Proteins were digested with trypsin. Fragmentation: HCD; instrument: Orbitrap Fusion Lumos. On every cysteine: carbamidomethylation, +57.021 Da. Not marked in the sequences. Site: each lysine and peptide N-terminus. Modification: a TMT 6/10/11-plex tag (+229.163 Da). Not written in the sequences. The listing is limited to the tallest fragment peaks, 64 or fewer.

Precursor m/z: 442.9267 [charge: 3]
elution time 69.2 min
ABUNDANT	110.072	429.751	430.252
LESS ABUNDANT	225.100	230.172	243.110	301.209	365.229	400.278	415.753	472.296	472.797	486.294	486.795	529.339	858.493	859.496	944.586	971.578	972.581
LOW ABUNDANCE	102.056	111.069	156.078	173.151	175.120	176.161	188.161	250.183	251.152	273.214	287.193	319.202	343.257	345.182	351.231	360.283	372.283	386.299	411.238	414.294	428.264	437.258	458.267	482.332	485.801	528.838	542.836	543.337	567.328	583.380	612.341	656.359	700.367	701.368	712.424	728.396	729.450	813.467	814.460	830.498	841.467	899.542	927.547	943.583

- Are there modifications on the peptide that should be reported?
  Nope.

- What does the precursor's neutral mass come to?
  With 1.00728 as the proton mass, (m/z − 1.00728) × 3 = 1325.758 Da.

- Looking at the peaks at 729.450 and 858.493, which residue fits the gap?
  For a gap of 129.043, the match is glutamate (E), with residue mass 129.043.

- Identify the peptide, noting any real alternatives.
  IRTEELIHS - 99%

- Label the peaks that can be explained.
  243.110,y2
343.257,b1
250.183,b2 2+
729.450,b4
365.229,b4 2+
858.493,b5
429.751,b5 2+
971.578,b6
486.294,b6 2+
542.836,b7 2+
225.100,y2-H2O
482.332,b2-NH3
583.380,b3-NH3
712.424,b4-NH3
841.467,b5-NH3
830.498,a5
943.583,a6
102.056,imm. E
110.072,imm. H
230.172,tag ion
430.252,b5 2+ isotope
859.496,b5 isotope

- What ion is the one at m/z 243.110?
  The signal at m/z 243.110 is annotated y2: the last 2 residues (HS), charge 1+.

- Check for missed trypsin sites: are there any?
  1, on the C-terminal side of R2.

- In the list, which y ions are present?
  y2.

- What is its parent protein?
  1-deoxy-D-xylulose 5-phosphate reductoisomerase (dxr, B8FR31), residues 373 to 381.